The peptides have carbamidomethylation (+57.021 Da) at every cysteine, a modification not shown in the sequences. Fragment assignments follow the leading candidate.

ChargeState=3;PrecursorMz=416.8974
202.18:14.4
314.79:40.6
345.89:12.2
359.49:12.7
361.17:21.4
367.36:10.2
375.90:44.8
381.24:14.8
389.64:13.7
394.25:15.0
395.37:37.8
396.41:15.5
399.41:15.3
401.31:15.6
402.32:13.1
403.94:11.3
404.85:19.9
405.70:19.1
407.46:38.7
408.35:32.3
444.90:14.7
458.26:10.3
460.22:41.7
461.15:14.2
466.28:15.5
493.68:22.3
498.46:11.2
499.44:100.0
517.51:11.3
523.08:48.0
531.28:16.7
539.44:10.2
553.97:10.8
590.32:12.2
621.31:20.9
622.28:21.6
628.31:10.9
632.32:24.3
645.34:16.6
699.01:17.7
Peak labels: y3 +EGR = 361.17, y4 +V = 460.22, y5 +A = 531.28, y6 +P = 628.31, y6^2 = 314.79, b4 = 458.26, b5 +Y = 621.31, b7^2 +PA = 395.37, b8^2 +V = 444.90, y4+i = 461.15
Likeliest peptide: MKVVYPAVEGR
Reliability: 99%
Molecular formula: C56H93N15O15S | Calculated mass: 1247.6696 Da | Mass error: +0.6 ppm | Intensity explained: 26% | Bond coverage: 5 of 10 | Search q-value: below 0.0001 | Precursor neutral mass: 1247.670 Da | Order not fixed by the main ion series: M1-V4, E9-R11

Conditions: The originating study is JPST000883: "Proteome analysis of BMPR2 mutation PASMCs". The sample under study is from Mus musculus. Sample details: material: pulmonary artery smooth muscle cells; treatment: hypoxia. Proteolytic enzyme: trypsin. MS used: Orbitrap Fusion ETD. Fragment masses are of low resolution, good to about 0.5 m/z.